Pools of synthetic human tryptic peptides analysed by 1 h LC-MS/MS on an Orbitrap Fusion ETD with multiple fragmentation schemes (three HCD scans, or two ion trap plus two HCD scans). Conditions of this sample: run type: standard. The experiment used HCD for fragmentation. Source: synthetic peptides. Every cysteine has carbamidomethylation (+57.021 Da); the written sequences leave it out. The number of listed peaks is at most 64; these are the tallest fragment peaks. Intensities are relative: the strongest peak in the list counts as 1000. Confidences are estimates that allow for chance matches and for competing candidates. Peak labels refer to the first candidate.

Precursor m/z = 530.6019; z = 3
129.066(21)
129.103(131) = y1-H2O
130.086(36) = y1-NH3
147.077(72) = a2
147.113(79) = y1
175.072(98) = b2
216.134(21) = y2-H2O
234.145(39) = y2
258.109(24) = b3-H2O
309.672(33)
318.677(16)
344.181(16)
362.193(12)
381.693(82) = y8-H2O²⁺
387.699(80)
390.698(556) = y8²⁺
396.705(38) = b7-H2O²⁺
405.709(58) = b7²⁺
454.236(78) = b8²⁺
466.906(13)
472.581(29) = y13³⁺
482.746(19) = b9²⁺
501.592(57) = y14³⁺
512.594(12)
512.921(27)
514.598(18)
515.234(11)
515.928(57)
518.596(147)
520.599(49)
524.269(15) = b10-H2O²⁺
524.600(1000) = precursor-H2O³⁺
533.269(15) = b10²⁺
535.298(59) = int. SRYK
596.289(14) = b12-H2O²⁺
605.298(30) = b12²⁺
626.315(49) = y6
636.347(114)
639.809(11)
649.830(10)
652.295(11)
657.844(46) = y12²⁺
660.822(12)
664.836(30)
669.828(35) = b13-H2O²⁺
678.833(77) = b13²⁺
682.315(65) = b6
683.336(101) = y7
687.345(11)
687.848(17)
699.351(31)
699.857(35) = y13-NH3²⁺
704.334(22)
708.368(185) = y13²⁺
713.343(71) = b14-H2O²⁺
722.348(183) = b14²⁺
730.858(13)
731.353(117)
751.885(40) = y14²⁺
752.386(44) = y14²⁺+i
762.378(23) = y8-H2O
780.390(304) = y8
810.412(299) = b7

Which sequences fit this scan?
SSTSRYKPGTGSFSK
Chance of being right: 0.99
Next best: none close